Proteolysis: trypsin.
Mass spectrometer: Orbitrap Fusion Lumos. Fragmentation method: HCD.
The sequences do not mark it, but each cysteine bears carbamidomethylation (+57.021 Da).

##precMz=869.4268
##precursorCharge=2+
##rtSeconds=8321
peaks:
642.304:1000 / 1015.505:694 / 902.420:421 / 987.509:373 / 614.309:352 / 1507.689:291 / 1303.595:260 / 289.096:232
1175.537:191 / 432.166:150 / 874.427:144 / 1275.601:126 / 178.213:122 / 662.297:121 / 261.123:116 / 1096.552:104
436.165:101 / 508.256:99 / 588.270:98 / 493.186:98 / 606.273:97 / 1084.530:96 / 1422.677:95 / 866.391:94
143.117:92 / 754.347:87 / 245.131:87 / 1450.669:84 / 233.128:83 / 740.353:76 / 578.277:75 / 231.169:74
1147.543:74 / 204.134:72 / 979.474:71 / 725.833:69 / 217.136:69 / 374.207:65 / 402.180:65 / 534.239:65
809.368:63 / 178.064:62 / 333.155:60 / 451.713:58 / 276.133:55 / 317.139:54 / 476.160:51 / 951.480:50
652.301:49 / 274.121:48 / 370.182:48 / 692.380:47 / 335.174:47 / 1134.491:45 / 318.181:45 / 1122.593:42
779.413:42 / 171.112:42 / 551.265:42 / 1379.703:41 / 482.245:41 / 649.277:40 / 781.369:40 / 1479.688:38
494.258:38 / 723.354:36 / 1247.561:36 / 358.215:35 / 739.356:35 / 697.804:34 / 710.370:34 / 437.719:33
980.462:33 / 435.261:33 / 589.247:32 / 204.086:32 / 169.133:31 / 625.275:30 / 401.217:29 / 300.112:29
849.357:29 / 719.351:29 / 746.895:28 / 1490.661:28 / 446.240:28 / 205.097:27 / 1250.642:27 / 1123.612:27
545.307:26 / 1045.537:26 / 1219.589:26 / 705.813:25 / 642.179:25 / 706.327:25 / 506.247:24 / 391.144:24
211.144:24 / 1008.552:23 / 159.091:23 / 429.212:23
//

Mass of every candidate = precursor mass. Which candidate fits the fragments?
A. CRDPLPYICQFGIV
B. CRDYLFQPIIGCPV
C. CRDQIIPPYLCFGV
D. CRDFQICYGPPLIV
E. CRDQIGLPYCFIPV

The answer is CRDPLPYICQFGIV, option A.

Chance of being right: 99%
Fragment assignments: 231.169 is y2, 435.261 is y4, 723.354 is y6, 1096.552 is y9, 317.139 is b2, 432.166 is b3, 642.304 is b5, 739.356 is b6, 902.420 is b7, 451.713 is b7++, 1015.505 is b8, 508.256 is b8++, 1175.537 is b9, 588.270 is b9++, 1303.595 is b10, 652.301 is b10++, 1450.669 is b11, 725.833 is b11++, 1507.689 is b12, 754.347 is b12++, 706.327 is y6-NH3, 300.112 is b2-NH3, 625.275 is b5-NH3, 1490.661 is b12-NH3, 614.309 is a5, 874.427 is a7, 987.509 is a8, 1147.543 is a9, 1275.601 is a10, 1422.677 is a11, 1479.688 is a12, 143.117 is internal-GI-CO, 171.112 is internal-GI, 205.097 is internal-FG, 211.144 is internal-PL, 233.128 is internal-PY-CO, 261.123 is internal-PY, 274.121 is internal-IC, 276.133 is internal-QF, 289.096 is internal-CQ, 318.181 is internal-FGI, 333.155 is internal-QFG, 374.207 is internal-LPY, 402.180 is internal-ICQ, 436.165 is internal-CQF, 446.240 is internal-QFGI, 493.186 is internal-CQFG, 534.239 is internal-PYIC, 662.297 is internal-PYICQ, 809.368 is internal-PYICQF